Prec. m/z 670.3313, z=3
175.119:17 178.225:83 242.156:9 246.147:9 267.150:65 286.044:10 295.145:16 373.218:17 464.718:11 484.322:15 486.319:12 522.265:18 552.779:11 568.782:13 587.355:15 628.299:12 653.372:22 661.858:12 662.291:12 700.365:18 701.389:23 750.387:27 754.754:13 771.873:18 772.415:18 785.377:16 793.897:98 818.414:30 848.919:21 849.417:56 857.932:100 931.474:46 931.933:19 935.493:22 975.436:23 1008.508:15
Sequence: none found

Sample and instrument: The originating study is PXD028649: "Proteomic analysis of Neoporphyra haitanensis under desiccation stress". Sample organism: Pyropia haitanensis. Sample conditions: material: thalli; treatment: hydrated (control). Protease for the digest: trypsin. Acquisition details: instrument Orbitrap Fusion Lumos, fragmentation HCD.